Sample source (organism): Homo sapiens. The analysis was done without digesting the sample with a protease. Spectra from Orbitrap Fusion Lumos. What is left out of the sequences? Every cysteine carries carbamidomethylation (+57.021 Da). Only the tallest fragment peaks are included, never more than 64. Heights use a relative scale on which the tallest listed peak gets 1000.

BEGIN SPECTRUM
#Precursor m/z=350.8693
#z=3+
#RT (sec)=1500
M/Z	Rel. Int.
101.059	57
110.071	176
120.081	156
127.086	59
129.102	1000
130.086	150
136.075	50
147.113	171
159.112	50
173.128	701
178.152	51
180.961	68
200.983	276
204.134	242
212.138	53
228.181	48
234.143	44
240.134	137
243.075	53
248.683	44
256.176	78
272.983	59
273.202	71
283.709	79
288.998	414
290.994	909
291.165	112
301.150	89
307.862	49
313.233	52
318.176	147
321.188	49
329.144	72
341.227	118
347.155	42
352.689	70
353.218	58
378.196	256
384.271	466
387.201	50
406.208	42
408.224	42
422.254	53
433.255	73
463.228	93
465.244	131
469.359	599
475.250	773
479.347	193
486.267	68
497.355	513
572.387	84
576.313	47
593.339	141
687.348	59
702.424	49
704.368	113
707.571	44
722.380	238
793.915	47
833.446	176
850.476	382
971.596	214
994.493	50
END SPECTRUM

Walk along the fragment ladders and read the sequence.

The precursor, m/z 350.8693 with charge state 3+, has neutral mass 1049.586 Da.

y series from the C-terminal end, starting value H2O + H+ (19.018):
y1 147.113: +128.095 = K
y2 204.134: +57.021 = G
y3 318.176: +114.042 = N
y4 465.244: +147.068 = F
y5 593.339: +128.095 = K
y6 722.380: +129.041 = E
y7 850.476: +128.096 = K
Between the last y ion and the whole peptide (MH+): 200.12 = a gap (could be L/I + S, or T + V, in either order)

Combined: [200.12 Da]KEKFNGK. These steps give only the mass of each gap.

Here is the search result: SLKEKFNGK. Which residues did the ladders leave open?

SL weighs 200.116, for the gap of 200.12.
Calculated mass 1049.587 Da; observed 1049.586 Da.

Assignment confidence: high
Fragment annotation: 120.081 is Imm-F, 129.102 is y1-H2O+, 130.086 is y1-NH3+, 147.113 is y1+, 173.128 is a2+, 204.134 is y2+, 301.150 is y3-NH3+, 318.176 is y3+, 352.689 is y6-H2O++, 465.244 is y4+, 576.313 is y5-NH3+, 593.339 is y5+, 704.368 is y6-H2O+, 722.380 is y6+, 833.446 is y7-NH3+, 850.476 is y7+